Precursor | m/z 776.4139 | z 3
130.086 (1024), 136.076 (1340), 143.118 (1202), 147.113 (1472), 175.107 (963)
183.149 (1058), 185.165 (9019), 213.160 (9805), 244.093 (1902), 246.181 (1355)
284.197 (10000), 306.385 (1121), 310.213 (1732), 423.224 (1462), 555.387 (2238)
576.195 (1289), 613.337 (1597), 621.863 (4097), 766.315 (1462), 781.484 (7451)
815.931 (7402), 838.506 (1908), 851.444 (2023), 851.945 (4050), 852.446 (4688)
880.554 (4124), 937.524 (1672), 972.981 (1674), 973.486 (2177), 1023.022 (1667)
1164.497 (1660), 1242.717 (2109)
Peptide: VLAVNEAGESDPAH(+57.02)VPEPVLVK (moderate, 70%)
Neutral mass: 2326.220 Da
Labelled peaks: 130.09 is y1-NH3; 147.11 is y1; 185.17 is a2; 213.16 is b2; 244.09 is int(NE); 246.18 is y2; 284.20 is b3; 310.21 is int(PVL); 423.22 is int(VPEP); 555.39 is y5; 621.86 is y11^2; 781.48 is y7; 815.93 is y15^2; 851.44 is y16^2; 851.95 is y16^2 isotope; 852.45 is y16^2 2nd isotope; 880.55 is y8; 972.98 is y18^2; 973.49 is y18^2 isotope; 1242.72 is y11

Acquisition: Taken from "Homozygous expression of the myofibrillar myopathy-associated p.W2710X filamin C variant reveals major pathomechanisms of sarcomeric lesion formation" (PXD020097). The sample is from Mus musculus. Sample details: material: soleus muscle fiber sarcoplasm, laser-microdissected; extract: tryptic digest. Proteins were cut into peptides with trypsin. Instrument of acquisition: Q Exactive.